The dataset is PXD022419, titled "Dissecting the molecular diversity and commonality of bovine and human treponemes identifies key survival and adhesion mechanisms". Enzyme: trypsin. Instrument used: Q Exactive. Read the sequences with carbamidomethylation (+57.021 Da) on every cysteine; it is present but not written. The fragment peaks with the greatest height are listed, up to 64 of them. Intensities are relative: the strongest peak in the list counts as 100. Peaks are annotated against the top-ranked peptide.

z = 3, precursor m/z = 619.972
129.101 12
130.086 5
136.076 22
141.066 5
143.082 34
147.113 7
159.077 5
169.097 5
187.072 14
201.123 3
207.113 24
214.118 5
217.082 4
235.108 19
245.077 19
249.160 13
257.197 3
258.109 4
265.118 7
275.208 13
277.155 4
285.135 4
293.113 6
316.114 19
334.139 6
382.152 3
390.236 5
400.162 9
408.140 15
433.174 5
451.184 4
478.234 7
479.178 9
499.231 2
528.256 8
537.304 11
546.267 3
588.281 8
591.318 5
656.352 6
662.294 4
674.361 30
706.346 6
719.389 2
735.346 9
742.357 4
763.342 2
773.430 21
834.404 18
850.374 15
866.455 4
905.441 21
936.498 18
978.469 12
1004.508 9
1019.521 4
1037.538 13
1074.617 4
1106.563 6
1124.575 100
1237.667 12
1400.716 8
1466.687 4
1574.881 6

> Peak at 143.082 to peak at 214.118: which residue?
That is a gap of 71.036, so it matches alanine (A) (residue mass 71.037).

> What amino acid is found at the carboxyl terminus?
Lysine, symbol K.

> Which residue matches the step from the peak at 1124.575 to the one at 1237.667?
The gap is 113.092, which matches leucine or isoleucine (L/I), residue mass 113.084.

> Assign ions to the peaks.
- 147.113: y1
- 275.208: y2
- 390.236: y3
- 537.304: y4
- 674.361: y5
- 773.430: y6
- 936.498: y7
- 1037.538: y8
- 1124.575: y9
- 1237.667: y10
- 1400.716: y11
- 143.082: b2
- 214.118: b3
- 129.101: y1-H2O
- 130.086: y1-NH3
- 257.197: y2-H2O
- 656.352: y5-H2O
- 1106.563: y9-H2O
- 159.077: internal AD-CO
- 187.072: internal AD
- 201.123: internal IS
- 217.082: internal DE-CO
- 245.077: internal DE
- 249.160: internal YI-CO
- 258.109: internal AAD
- 265.118: internal TY
- 277.155: internal YI
- 285.135: internal HF
- 293.113: internal EY
- 316.114: internal ADE
- 400.162: internal HFD
- 408.140: internal DEY
- 479.178: internal ADEY
- 499.231: internal VHFD
- 528.256: internal HFDK
- 136.076: imm Y

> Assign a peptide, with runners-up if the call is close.
AAADEYISTYVHFDKK
Certainty: almost certain

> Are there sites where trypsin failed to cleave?
1 altogether: after K15.

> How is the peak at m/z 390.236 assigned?
m/z 390.236 is assigned as y3, that is, the last 3 residues (DKK), charge 1+.

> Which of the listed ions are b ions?
b2 and b3.